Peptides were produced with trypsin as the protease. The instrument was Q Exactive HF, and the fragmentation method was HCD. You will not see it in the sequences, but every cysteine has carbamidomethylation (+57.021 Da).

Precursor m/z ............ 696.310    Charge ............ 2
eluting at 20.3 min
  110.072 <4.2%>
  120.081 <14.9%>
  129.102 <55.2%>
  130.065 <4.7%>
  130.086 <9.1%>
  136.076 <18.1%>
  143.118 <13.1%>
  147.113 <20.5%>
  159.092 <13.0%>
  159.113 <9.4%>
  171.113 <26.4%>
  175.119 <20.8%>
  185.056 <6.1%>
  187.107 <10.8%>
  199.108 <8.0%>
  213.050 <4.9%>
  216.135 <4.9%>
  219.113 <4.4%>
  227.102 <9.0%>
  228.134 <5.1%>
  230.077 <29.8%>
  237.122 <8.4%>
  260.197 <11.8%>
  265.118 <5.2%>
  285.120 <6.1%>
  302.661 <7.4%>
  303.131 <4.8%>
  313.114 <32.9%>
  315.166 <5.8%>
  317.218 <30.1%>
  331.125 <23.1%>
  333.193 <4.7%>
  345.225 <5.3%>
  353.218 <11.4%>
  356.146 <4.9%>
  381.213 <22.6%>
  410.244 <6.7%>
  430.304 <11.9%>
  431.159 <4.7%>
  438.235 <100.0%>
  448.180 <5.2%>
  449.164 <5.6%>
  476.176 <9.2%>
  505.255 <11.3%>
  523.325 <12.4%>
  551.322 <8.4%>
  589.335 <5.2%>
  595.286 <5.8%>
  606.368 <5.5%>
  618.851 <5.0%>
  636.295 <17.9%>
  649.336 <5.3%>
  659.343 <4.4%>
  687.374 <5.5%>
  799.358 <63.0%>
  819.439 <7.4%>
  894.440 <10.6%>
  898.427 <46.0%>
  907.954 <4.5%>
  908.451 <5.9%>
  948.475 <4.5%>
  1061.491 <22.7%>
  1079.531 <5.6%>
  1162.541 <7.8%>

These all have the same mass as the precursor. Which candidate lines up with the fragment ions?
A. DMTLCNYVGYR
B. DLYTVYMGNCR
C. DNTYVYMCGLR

Option C. Matches among the b and y ions: 1 for A, 1 for B and 10 for C.

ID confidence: almost certain, 99%
Peak assignments: 175.119 = y1 | 345.225 = y3 | 505.255 = y4 | 636.295 = y5 | 799.358 = y6 | 898.427 = y7 | 1061.491 = y8 | 1162.541 = y9 | 230.077 = b2 | 331.125 = b3 | 213.050 = b2-17 | 313.114 = b3-18 | 476.176 = b4-18 | 303.131 = a3 | 136.076 = Y immonium